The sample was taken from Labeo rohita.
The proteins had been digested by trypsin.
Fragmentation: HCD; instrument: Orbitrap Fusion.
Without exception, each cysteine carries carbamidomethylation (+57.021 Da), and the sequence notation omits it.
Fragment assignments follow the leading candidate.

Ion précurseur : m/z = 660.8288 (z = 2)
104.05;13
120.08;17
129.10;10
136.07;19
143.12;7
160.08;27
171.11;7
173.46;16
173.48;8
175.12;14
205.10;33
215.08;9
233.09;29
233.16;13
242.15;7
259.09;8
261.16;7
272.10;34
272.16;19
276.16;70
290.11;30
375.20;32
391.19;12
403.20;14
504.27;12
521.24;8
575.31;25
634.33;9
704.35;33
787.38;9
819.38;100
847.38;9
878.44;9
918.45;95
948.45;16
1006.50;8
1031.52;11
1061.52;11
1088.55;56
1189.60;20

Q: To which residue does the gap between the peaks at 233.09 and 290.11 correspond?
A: Delta = 57.02; match: glycine (G) (residue mass 57.02).

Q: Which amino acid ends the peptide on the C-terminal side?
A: R = arginine.

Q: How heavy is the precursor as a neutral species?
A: The value is 1319.643 Da, the product of (m/z − 1.00728) and 2.

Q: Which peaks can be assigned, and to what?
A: {"175.12": "y1 +R", "276.16": "y2 +T", "391.19": "y3 +D", "504.27": "y4 +I", "575.31": "y5 +A", "704.35": "y6 +E", "819.38": "y7 +D", "918.45": "y8 +V", "1031.52": "y9 +L", "1088.55": "y10 +G", "1189.60": "y11 +T", "233.09": "b2 +MT", "290.11": "b3 +G", "403.20": "b4 +L", "215.08": "b2-H2O", "272.10": "b3-H2O", "205.10": "a2", "375.20": "a4", "143.12": "int. GL-CO", "171.11": "int. GL", "272.16": "int. TGL", "104.05": "M immonium"}

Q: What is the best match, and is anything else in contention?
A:
* MTGLVDEAIDTR | very high, 99%